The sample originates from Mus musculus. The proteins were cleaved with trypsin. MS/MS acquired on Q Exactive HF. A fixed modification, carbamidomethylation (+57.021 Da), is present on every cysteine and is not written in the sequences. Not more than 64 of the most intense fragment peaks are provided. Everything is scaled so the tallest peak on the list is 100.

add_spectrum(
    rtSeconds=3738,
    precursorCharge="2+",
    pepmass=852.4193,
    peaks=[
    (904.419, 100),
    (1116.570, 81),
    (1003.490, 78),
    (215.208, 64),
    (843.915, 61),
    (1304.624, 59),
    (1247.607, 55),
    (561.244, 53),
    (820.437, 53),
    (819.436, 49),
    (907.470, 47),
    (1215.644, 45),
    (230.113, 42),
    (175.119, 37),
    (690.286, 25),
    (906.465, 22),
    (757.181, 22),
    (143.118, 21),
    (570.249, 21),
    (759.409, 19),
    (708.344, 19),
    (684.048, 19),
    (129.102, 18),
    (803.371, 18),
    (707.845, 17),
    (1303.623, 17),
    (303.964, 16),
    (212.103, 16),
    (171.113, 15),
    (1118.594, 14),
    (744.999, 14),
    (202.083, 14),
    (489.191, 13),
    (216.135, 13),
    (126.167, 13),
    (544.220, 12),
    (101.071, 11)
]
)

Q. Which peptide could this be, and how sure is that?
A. SNTGEVIVTLEPCER (confidence 99%)

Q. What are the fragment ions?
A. 175.119 y1, 202.083 b2, 489.191 b5, 544.220 y4-NH3, 561.244 y4, 570.249 b6-H2O, 690.286 y5, 803.371 y6, 843.915 prec-NH3++, 904.419 y7, 1003.490 y8, 1116.570 y9, 1215.644 y10

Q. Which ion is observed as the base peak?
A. What appears at m/z 904.419 is y7, namely the last 7 residues (TLEPCER), charge 1+.

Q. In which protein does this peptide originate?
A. Kinesin-like protein KIF1B (Kif1b, Q60575), residues 588 to 602.

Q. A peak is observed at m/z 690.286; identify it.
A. Ion: y5. m/z: 690.286. Corresponds to the last 5 residues (EPCER), charge 1+.

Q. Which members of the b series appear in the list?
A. b2 and b5.